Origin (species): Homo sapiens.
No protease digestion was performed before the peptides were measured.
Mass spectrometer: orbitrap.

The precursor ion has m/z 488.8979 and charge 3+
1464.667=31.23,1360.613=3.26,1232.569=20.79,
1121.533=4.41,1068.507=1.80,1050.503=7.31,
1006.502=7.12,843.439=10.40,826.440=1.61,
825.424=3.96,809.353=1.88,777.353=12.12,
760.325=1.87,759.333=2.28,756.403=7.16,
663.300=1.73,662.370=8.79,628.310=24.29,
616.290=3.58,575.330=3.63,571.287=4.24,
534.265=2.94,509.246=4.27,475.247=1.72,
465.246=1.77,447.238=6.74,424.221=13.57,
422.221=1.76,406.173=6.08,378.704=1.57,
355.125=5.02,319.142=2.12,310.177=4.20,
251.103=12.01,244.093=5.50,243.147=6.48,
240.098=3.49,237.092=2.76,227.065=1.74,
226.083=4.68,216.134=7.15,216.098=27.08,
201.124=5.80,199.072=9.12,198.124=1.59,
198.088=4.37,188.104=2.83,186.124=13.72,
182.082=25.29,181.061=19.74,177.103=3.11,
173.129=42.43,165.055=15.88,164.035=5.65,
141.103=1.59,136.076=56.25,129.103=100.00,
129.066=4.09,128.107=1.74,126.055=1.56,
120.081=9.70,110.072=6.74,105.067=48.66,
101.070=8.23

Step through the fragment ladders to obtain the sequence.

Precursor neutral mass is 1463.672 Da (m/z 488.8979, charge state 3+).

y series (read from the C-terminus; start 19.018, water plus a proton):
y1 182.082: +163.064 = Y
y2 310.177: +128.095 = K
y? 424.221: +114.044 = a mass that would fit N, or G + G
y? 571.287: +147.066 = F
y? 628.310: +57.023 = G
y? 756.403: +128.093 = K
y? 843.439: +87.036 = S
y? 1006.502: +163.063 = Y
y? 1121.533: +115.031 = D
Whole peptide (MH+) minus the last y ion: 343.15 = unidentified residues

These steps get as far as (343.15 Da)DYSKGF(114.044 Da)KY, leaving the gaps open.

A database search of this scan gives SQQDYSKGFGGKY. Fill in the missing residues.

Gap 343.15 -> SQQ (343.149)
Gap 114.044 -> GG (114.043)
The peptide's calculated mass is 1463.668 Da.

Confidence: almost certain, 99%
Matched peaks: {"101.070": "immonium Q", "120.081": "immonium F", "136.076": "immonium Y", "182.082": "y1", "188.104": "a2", "198.088": "b2-18", "199.072": "b2-17", "216.098": "b2", "243.147": "internal-GGK", "310.177": "y2", "319.142": "internal-GFGG", "378.704": "y7^2", "422.221": "y8^2", "424.221": "y4", "571.287": "y5", "616.290": "y11-18^2", "628.310": "y6", "756.403": "y7", "825.424": "y8-18", "843.439": "y8", "1006.502": "y9", "1121.533": "y10", "1232.569": "y11-17", "1360.613": "y12-17"}